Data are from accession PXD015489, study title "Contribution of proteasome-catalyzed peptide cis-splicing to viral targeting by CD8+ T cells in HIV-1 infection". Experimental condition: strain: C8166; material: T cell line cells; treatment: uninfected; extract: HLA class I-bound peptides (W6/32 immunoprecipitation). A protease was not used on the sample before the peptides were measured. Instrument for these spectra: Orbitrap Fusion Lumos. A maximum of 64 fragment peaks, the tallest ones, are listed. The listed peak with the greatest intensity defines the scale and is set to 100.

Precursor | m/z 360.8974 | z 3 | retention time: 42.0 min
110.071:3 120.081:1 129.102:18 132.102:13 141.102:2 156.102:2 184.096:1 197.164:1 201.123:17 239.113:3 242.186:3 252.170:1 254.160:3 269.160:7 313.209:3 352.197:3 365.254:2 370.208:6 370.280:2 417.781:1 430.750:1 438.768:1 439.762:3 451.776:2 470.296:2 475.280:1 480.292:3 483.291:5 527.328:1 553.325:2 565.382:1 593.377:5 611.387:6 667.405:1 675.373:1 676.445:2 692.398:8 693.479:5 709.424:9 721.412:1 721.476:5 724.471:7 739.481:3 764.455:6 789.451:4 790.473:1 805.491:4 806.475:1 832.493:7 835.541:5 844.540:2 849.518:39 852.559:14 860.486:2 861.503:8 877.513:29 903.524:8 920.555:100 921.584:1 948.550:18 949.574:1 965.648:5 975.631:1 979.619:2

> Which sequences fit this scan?
DIKLKLTHL (85%) / DILKLKTHL (15%)
The evidence is split between these peptides.

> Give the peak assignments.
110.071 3 imm(H)
120.081 1 none
129.102 18 none
132.102 13 y1
141.102 2 none
156.102 2 none
184.096 1 none
197.164 1 none
201.123 17 a2
239.113 3 none
242.186 3 none
252.170 1 none
254.160 3 none
269.160 7 y2
313.209 3 none
352.197 3 y3-H2O
365.254 2 none
370.208 6 y3
370.280 2 KLK internal
417.781 1 y7-H2O^2+
430.750 1 none
438.768 1 none
439.762 3 none
451.776 2 none
470.296 2 b4
475.280 1 none
480.292 3 KLTH internal
483.291 5 y4
527.328 1 none
553.325 2 none
565.382 1 none
593.377 5 y5-H2O
611.387 6 y5
667.405 1 none
675.373 1 none
676.445 2 none
692.398 8 none
693.479 5 none
709.424 9 none
721.412 1 none
721.476 5 none
724.471 7 y6
739.481 3 none
764.455 6 none
789.451 4 none
790.473 1 none
805.491 4 none
806.475 1 none
832.493 7 none
835.541 5 y7-NH3
844.540 2 none
849.518 39 none
852.559 14 y7
860.486 2 none
861.503 8 none
877.513 29 none
903.524 8 none
920.555 100 none
921.584 1 a8
948.550 18 none
949.574 1 b8
965.648 5 y8
975.631 1 none
979.619 2 none
Probable second peptide in the scan: RPWLRPAAL [z=3] - 254.16: b2; 527.33: y5; 553.33: b4; 709.42: b5; 806.48: b6; 877.51: b7; 948.55: b8